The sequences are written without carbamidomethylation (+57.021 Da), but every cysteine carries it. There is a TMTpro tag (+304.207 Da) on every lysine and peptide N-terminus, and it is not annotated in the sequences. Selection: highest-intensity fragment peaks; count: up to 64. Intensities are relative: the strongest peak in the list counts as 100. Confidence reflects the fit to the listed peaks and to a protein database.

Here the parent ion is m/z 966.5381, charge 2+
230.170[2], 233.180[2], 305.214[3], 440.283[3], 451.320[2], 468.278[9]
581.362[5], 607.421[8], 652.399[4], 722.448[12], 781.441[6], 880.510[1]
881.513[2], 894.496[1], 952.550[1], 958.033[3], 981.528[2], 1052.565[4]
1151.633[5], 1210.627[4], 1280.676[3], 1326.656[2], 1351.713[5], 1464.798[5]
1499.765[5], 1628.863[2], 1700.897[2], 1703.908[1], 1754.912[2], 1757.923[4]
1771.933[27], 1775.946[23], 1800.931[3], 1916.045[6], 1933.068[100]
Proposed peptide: YLAEVASGDDRK
ID confidence: 99%
PTMs: only the fixed ones; Chemical formula: C72[13C]14H140N18[15N]4O27; Share of listed intensity explained: 31%; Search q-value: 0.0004; From protein: 14-3-3 protein theta (YWHAQ, A0A9F2R7T5); Species: Python bivittatus; Measured neutral mass: 1931.062 Da; Order not fixed by the main ion series: G8-D9
Ions assigned: intact tag 305.214, a1 440.283, y1 451.320, b1 468.278, b2 581.362, y2 607.421, b3 652.399, y3 722.448, b4 781.441, b5 880.510, y5 894.496, precursor-NH3++ 958.033, y6 981.528, y7 1052.565, y8 1151.633, b9 1210.627, y9 1280.676, y10 1351.713, y11 1464.798

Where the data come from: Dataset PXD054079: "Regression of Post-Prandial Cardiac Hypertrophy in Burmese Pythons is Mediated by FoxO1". Derived from Python bivittatus. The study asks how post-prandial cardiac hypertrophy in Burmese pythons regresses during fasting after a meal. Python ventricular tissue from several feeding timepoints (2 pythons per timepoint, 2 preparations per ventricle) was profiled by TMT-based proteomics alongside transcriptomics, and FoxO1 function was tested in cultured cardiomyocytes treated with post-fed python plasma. Sample conditions: material: heart ventricle tissue; mixed: pooled feeding timepoints (TMT multiplex). Protein cleavage by trypsin. The instrument used was Q Exactive HF-X. Processing: isotope clusters collapsed and converted to charge 1; other peaks left as measured.